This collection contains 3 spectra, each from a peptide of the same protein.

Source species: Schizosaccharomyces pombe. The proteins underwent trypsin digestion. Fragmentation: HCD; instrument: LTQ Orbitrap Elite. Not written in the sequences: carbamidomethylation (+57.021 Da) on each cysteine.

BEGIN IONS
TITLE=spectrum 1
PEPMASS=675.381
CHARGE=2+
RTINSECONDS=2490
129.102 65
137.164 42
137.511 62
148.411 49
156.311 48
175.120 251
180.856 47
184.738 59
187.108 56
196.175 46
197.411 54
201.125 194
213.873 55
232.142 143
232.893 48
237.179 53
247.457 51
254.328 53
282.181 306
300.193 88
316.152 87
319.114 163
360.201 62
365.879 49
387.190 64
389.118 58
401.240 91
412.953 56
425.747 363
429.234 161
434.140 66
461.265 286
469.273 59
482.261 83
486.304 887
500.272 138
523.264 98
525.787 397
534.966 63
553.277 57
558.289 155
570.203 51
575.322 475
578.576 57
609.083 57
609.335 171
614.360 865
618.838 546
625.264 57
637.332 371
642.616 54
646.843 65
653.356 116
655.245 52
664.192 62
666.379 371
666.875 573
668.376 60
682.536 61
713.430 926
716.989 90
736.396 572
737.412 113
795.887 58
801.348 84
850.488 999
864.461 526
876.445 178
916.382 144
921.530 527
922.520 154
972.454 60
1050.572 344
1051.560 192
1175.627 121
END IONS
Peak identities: 175.120 [y1], 187.108 [internal-SV], 201.125 [b2], 282.181 [b3-H2O], 300.193 [b3], 316.152 [internal-SVE], 387.190 [internal-SVEA], 401.240 [a4], 425.747 [y7²⁺], 429.234 [b4], 461.265 [y8²⁺], 469.273 [y4-NH3], 482.261 [b5-H2O], 486.304 [y4], 500.272 [b5], 525.787 [y9²⁺], 575.322 [y10²⁺], 609.335 [a6], 614.360 [y5], 618.838 [y11²⁺], 637.332 [b6], 666.379 [precursor-H2O²⁺], 666.875 [precursor-NH3²⁺], 713.430 [y6], 736.396 [b7], 850.488 [y7], 864.461 [b8], 921.530 [y8], 1050.572 [y9], 1175.627 [b11]
Putative IDs:
* LSVEAHVQPITR (confident, 99%)

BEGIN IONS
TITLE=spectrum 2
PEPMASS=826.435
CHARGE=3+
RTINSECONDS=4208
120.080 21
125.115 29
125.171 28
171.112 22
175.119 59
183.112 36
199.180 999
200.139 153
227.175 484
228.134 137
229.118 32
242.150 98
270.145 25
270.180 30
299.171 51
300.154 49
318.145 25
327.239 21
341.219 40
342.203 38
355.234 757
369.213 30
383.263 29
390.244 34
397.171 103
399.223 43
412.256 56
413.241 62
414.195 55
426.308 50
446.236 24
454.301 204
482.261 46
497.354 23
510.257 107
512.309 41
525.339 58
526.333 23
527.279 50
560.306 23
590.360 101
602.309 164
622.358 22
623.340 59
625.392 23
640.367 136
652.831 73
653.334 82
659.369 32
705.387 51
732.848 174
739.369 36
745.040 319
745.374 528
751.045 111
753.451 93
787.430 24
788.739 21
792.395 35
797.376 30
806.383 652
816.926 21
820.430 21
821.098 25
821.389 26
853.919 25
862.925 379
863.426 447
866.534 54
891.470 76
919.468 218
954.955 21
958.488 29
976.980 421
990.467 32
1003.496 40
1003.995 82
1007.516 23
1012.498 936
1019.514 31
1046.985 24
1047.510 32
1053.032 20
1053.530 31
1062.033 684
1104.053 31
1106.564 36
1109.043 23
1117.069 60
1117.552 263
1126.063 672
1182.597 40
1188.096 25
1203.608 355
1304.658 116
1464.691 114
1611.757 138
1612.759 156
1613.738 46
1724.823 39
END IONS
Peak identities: 120.080 [immonium F], 171.112 [internal-VA], 175.119 [y1], 199.180 [a2], 200.139 [internal-QV-CO], 227.175 [b2], 228.134 [internal-QV], 229.118 [internal-DL], 242.150 [internal-IQ], 299.171 [internal-QVA], 300.154 [internal-ADL], 327.239 [a3], 341.219 [internal-IQV], 342.203 [internal-DLI], 355.234 [b3], 390.244 [y3], 399.223 [internal-VADL], 412.256 [internal-IQVA], 413.241 [internal-ADLI], 414.195 [internal-QVAD], 426.308 [a4], 446.236 [y7²⁺], 454.301 [b4], 525.339 [b5], 590.360 [y5], 602.309 [y10²⁺], 622.358 [b6-H2O], 623.340 [b6-NH3], 640.367 [b6], 652.831 [y11²⁺], 653.334 [y11²⁺ isotope], 705.387 [y6], 732.848 [y12²⁺], 751.045 [y19³⁺], 753.451 [b7], 788.739 [y20³⁺], 797.376 [y13-H2O²⁺], 806.383 [y13²⁺], 820.430 [precursor-H2O³⁺], 853.919 [y14-H2O²⁺], 862.925 [y14²⁺], 863.426 [y14²⁺ isotope], 866.534 [b8], 891.470 [y7], 919.468 [y15²⁺], 976.980 [y16²⁺], 1003.496 [y17-H2O²⁺], 1003.995 [y17-H2O²⁺ isotope], 1012.498 [y17²⁺], 1053.032 [y18-H2O²⁺], 1053.530 [y18-H2O²⁺ isotope], 1062.033 [y18²⁺], 1106.564 [y9], 1117.552 [y19-NH3²⁺], 1126.063 [y19²⁺], 1182.597 [y20²⁺], 1203.608 [y10], 1304.658 [y11], 1464.691 [y12], 1611.757 [y13], 1612.759 [y13 isotope]
Putative IDs:
* LIQVADLIFCTPSQWDSLSKR (confident, 99%)

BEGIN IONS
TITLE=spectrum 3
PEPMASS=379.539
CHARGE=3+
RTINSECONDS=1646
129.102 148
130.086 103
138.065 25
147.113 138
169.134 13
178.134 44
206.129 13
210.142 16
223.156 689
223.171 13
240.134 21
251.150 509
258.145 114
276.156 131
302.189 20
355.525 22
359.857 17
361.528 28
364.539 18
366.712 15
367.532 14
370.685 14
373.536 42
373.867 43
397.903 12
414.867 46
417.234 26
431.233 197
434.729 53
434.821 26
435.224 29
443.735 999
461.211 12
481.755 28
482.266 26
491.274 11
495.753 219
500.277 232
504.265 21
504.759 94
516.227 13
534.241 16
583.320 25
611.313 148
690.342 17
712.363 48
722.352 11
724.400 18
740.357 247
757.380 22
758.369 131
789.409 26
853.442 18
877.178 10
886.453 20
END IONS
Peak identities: 129.102 [y1-H2O], 130.086 [y1-NH3], 147.113 [y1], 223.156 [a2], 251.150 [b2], 258.145 [y2-H2O], 276.156 [y2], 302.189 [b5²⁺], 366.712 [b6²⁺], 373.536 [precursor-H2O³⁺], 373.867 [precursor-NH3³⁺], 431.233 [b7²⁺], 434.729 [y7-H2O²⁺], 435.224 [y7-NH3²⁺], 443.735 [y7²⁺], 491.274 [y8-H2O²⁺], 495.753 [b8²⁺], 500.277 [y8²⁺], 516.227 [y4-H2O], 534.241 [y4], 611.313 [internal-PVREE], 690.342 [y5], 740.357 [internal-PVREEE], 789.409 [y6]
Putative IDs:
* HIPVREEEK (confident, 99%)

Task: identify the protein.
Pre-mRNA-splicing factor brr2 (brr2, Q9UT24).